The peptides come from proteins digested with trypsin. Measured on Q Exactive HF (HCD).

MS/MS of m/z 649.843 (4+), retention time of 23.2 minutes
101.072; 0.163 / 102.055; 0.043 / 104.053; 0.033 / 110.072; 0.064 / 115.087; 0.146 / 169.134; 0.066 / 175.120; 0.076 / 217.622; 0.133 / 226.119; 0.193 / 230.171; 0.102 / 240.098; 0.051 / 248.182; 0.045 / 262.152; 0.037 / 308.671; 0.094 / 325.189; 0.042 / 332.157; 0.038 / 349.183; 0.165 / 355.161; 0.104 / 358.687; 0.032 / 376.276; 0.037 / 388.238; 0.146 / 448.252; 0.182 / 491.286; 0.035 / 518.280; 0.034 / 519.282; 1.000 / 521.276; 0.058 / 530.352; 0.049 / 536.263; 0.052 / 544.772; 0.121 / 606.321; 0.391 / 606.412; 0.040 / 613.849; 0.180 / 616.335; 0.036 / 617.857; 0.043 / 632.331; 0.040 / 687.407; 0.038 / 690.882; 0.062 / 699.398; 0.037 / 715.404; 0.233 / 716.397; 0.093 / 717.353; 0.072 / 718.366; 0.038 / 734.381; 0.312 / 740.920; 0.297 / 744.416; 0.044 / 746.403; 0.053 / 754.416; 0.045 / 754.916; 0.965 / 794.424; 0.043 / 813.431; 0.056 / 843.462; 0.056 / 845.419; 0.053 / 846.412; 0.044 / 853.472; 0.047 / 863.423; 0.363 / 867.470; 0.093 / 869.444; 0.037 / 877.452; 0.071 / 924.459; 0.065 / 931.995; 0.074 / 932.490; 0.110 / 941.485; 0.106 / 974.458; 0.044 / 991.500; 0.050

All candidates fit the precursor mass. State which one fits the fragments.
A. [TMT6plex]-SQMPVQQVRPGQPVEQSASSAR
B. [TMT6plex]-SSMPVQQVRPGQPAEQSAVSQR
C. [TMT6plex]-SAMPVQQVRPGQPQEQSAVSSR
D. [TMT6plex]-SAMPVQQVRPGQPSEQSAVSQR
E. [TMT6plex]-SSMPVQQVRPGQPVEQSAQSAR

Answer: C
The matched b and y ions number 2 for A, 3 for B, 21 for C, 14 for D and 3 for E.

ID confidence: 0.98
Assigned peaks:
m/z 101.072: imm. Q
m/z 102.055: imm. E
m/z 104.053: imm. M
m/z 175.120: y1
m/z 226.119: int(QP)
m/z 230.171: whole tag
m/z 262.152: y2
m/z 325.189: int(PVQ)
m/z 332.157: y3-NH3
m/z 349.183: y3
m/z 355.161: int(PQE)
m/z 358.687: y7-H2O++
m/z 388.238: b2
m/z 448.252: y4
m/z 491.286: a3
m/z 519.282: b3
m/z 536.263: y10-NH3++
m/z 544.772: y10++
m/z 606.321: y6
m/z 613.849: b9++
m/z 616.335: b4
m/z 687.407: a5
m/z 690.882: b11++
m/z 715.404: b5
m/z 717.353: y7-NH3
m/z 734.381: y7
m/z 746.403: b12-NH3++
m/z 754.916: b12++
m/z 813.431: y15++
m/z 843.462: b6
m/z 845.419: y8-H2O
m/z 863.423: y8
m/z 867.470: b14++
m/z 877.452: y16++
m/z 931.995: b15++
m/z 932.490: b15++ M+1
m/z 941.485: y17++
m/z 974.458: y9-NH3